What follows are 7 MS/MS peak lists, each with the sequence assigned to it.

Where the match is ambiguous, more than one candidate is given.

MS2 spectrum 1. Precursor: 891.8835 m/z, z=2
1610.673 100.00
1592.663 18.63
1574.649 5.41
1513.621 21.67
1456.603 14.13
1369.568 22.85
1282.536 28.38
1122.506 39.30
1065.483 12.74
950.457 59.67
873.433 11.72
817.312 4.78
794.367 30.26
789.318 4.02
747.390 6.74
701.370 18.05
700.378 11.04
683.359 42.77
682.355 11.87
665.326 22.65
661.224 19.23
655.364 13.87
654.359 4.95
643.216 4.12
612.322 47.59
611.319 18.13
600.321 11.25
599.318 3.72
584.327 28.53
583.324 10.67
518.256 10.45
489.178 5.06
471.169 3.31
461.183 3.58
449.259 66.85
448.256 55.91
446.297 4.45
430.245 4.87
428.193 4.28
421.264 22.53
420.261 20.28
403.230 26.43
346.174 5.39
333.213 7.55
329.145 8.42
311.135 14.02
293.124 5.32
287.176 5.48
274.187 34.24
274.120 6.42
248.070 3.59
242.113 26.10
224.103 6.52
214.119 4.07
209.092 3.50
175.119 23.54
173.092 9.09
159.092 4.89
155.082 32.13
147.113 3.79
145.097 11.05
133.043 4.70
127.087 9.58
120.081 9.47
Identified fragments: y(15) (1610.673), y(8) (950.457), y(10) (1122.506), y(2) (274.187), b(2)-H2O (155.082), y(6) (794.367), y(11) (1282.536), y(3) (403.230), PGS internal (242.113), y(1) (175.119), y(12) (1369.568), y(5) (665.326), y(14) (1513.621), y(15)-H2O (1592.663), y(13) (1456.603), y(9) (1065.483), a(2) (145.097), y(4) (518.256), F immonium (120.081), b(2) (173.092), PGSS internal (329.145), PGS-H2O internal (224.103), PGSSC[Carbamidomethyl] internal (489.178), C(cam) immonium (133.043), SC[Carbamidomethyl] internal (248.070)
Rank 1: ATPGSSC[Carbamidomethyl]GDGVEFDEVR - confident
Modifications: carbamidomethylation on C7
Monoisotopic mass: 1781.7526 Da
Backbone bonds with an ion: 14 of 16

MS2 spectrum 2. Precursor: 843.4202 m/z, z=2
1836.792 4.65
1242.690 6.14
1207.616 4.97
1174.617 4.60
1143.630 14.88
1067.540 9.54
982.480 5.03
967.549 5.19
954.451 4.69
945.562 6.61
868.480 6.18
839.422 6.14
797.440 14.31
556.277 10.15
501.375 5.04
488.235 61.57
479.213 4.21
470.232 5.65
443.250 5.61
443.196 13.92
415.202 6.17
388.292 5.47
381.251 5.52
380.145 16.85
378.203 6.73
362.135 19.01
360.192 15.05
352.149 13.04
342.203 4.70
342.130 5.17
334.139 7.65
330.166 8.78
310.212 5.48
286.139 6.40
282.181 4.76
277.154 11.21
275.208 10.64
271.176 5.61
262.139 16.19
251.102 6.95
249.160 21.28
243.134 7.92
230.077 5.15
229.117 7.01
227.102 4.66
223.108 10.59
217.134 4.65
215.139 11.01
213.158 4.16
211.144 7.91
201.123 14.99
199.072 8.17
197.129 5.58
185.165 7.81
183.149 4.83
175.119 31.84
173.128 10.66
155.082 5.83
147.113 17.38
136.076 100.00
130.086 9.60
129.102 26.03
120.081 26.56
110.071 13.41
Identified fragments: Y immonium (136.076), y(1)-H2O (129.102), b(3)-H2O (362.135), y(1) (147.113), b(3) (380.145), y(10)-CH4SO (1143.630), a(3) (352.149), y(2) (275.208), y(1)-NH3 (130.086), SLE internal (330.166), b(2)-H2O (199.072), y(8) (945.562), y(11)-CH4SO (1242.690), y(3) (388.292), y(4) (501.375), y(10) (1207.616), DII internal (342.203), b(4) (479.213)
Rank 1: [Acetyl]-SSYVDM[Oxidation]SLEDIIKK - confident
Modifications: acetylation on the N-terminus and oxidation on M6
Monoisotopic mass: 1684.8230 Da
Backbone bonds with an ion: 7 of 13

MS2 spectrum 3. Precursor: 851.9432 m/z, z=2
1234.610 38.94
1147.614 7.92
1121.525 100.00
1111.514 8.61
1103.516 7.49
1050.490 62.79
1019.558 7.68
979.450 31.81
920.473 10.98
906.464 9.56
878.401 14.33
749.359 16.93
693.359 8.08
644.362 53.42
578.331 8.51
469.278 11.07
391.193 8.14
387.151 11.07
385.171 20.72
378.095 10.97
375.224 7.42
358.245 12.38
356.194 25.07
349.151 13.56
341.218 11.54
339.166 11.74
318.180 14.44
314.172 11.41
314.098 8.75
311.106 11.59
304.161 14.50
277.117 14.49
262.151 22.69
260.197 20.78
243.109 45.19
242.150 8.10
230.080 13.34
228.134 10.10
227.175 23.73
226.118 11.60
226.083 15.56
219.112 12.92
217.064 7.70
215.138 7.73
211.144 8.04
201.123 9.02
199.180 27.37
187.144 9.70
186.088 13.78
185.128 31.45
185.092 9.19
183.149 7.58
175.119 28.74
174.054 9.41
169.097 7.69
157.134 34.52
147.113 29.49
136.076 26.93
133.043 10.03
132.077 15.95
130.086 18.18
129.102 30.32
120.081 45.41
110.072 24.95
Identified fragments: y(10) (1121.525), y(9) (1050.490), y(11) (1234.610), y(8) (979.450), y(1) (175.119), a(2) (199.180), LNQ internal (356.194), b(2) (227.175), y(2) (262.151), y(6) (749.359), y(7) (878.401), b(3) (341.218), b(4) (469.278), y(3) (391.193), y(10)-H2O (1103.516)
Rank 1: LLNQLAATENLMESR - confident
Modifications: none
Monoisotopic mass: 1701.8720 Da
Backbone bonds with an ion: 11 of 14

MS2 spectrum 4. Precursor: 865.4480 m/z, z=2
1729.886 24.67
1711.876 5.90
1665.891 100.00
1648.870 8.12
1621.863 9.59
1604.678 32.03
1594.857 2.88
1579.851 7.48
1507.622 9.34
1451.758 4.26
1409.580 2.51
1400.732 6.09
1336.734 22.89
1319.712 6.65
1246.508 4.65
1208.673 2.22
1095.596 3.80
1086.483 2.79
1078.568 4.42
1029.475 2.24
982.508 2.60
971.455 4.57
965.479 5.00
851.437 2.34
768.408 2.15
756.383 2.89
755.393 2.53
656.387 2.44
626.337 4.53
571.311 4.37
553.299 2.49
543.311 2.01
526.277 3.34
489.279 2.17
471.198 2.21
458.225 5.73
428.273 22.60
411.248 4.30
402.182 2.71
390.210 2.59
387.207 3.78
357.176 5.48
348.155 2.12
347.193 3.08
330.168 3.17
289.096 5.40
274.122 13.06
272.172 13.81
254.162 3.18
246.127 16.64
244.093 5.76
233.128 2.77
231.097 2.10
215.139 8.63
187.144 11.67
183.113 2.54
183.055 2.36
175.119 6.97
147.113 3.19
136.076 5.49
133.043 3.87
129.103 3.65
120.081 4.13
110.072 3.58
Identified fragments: precursor (1729.886), y(11)-CH4SO (1336.734), y(3) (428.273), y(2) (272.172), a(2) (187.144), b(2) (215.139), y(1) (175.119), y(11) (1400.732), b(4) (458.225), LDQ internal (357.176), b(5) (571.311), y(3)-NH3 (411.248), y(12)-CH4SO (1451.758), y(9)-CH4SO (1095.596), y(4)-NH3 (526.277), y(2)-H2O (254.162), b(3) (330.168), y(8)-CH4SO (982.508), b(5)-H2O (553.299), y(5) (656.387), y(8)-NH3 (1029.475), y(10)-CH4SO (1208.673), y(6)-NH3 (768.408), a(5) (543.311)
Rank 1: TLDQLLNM[Oxidation]EIDRPR - confident
Modifications: oxidation on M8
Monoisotopic mass: 1728.8829 Da
Backbone bonds with an ion: 8 of 13

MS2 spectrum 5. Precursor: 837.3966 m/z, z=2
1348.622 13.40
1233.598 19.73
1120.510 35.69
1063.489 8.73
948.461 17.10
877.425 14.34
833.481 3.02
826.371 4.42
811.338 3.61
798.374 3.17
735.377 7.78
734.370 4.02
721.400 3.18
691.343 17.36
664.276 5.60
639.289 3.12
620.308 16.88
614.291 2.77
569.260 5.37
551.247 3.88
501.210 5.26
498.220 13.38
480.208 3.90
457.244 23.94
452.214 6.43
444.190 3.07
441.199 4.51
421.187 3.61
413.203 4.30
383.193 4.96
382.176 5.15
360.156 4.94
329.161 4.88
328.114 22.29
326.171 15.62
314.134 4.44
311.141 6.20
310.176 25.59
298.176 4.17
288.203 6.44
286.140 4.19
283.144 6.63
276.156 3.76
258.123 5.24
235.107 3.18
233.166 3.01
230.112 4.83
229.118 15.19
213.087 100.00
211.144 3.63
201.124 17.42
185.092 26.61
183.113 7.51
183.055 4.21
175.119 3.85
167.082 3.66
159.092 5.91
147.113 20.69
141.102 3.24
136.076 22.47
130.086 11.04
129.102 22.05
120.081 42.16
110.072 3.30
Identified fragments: DP internal (213.087), F immonium (120.081), y(9) (1120.510), DP-CO internal (185.092), y(2) (310.176), y(3) (457.244), Y immonium (136.076), DPD internal (328.114), y(1)-H2O (129.102), y(1) (147.113), y(10) (1233.598), a(2) (201.124), y(5) (691.343), y(7) (948.461), y(4) (620.308), b(3) (326.171), b(2) (229.118), y(6) (877.425), y(11) (1348.622), PDLGD internal (498.220), y(1)-NH3 (130.086), y(8) (1063.489), YF-CO internal (283.144), YF internal (311.141), W immonium (159.092), PDLGDA internal (569.260), AW internal (258.123), AYF internal (382.176), PDLG internal (383.193), AWA internal (329.161), b(4) (441.199), a(4) (413.203), DLG internal (286.140), a(3) (298.176), WAY internal (421.187), AY internal (235.107), DAWA internal (444.190)
Rank 1: IDPDLGDAWAYFYK - confident
Modifications: none
Monoisotopic mass: 1672.7773 Da
Backbone bonds with an ion: 12 of 13

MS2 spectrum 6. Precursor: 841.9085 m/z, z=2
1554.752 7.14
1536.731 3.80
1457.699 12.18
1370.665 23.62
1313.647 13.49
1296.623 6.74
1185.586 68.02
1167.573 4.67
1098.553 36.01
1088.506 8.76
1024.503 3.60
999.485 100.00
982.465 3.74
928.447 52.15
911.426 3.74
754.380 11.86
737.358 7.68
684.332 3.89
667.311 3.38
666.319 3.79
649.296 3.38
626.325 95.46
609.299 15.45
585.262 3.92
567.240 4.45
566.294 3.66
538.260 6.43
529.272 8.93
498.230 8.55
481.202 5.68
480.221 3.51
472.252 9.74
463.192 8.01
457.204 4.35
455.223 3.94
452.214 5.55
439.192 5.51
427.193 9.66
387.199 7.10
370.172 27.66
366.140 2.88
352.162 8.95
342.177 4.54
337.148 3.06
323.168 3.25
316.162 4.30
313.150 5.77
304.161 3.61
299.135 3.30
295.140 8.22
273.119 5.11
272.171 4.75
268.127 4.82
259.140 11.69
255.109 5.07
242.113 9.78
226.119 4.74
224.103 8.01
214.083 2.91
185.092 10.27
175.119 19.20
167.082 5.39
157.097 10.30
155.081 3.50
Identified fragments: y(10) (999.485), y(6) (626.325), y(12) (1185.586), y(9) (928.447), y(11) (1098.553), b(5) (370.172), y(14) (1370.665), y(1) (175.119), y(6)-NH3 (609.299), y(13) (1313.647), y(15) (1457.699), y(7) (754.380), PS-CO internal (157.097), PS internal (185.092), GPS internal (242.113), y(4) (472.252), b(5)-H2O (352.162), y(5) (529.272), b(6) (498.230), b(4)-H2O (295.140), GPS-H2O internal (224.103), b(9)-H2O (737.358), y(16) (1554.752), y(13)-NH3 (1296.623), b(4) (313.150), b(6)-NH3 (481.202), PGPAE internal (452.214), PS-H2O internal (167.082), SGQ internal (273.119), SGQ-H2O internal (255.109), b(3) (226.119), y(12)-H2O (1167.573), a(5) (342.177), PSGQS internal (457.204), y(4)-NH3 (455.223), b(7) (585.262), b(8) (684.332), y(16)-H2O (1536.731), b(8)-H2O (666.319), y(10)-NH3 (982.465), b(11)-H2O (911.426), y(2) (304.161), b(6)-H2O (480.221), GP internal (155.081), b(8)-NH3 (667.311), GPSG internal (299.135), PGPA internal (323.168)
Rank 1: AGPSGQSVASSQPGPAER - confident
Modifications: none
Monoisotopic mass: 1681.8020 Da
Backbone bonds with an ion: 14 of 17

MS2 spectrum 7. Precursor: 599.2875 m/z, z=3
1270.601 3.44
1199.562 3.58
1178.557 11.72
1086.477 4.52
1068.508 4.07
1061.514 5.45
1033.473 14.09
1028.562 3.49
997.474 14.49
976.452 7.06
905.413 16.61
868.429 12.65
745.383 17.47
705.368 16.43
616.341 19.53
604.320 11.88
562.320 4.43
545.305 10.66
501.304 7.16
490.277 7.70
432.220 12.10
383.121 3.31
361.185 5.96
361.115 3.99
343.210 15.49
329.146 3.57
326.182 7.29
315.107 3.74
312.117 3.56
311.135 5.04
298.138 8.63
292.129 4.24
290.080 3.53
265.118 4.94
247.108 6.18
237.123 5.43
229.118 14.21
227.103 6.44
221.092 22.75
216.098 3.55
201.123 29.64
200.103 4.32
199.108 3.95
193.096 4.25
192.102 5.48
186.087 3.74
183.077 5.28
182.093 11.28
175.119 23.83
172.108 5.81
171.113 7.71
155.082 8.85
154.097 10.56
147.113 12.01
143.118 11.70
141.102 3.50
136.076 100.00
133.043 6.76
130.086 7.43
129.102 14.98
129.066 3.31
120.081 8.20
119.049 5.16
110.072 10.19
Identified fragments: a(2) (201.123), y(1)-H2O (129.102), b(2) (229.118), y(1) (147.113), H immonium (110.072), F immonium (120.081), y(1)-NH3 (130.086), C(cam) immonium (133.043), y(9) (1086.477), y(10) (1199.562), y(11) (1270.601)
Rank 1: DLAPEALGHC[Carbamidomethyl]AHFTEK - probable
Modifications: carbamidomethylation on C10
Monoisotopic mass: 1794.8359 Da
Backbone bonds with an ion: 5 of 15

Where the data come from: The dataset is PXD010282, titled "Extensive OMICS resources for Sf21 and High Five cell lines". The study covers Spodoptera frugiperda and Trichoplusia ni. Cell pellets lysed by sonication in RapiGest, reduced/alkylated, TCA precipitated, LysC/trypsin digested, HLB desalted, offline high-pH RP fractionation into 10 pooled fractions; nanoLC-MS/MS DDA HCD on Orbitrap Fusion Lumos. Digestion protease: trypsin. Peaks come from MaxQuant's processed lists, in which most multiply charged fragments are given as 1+.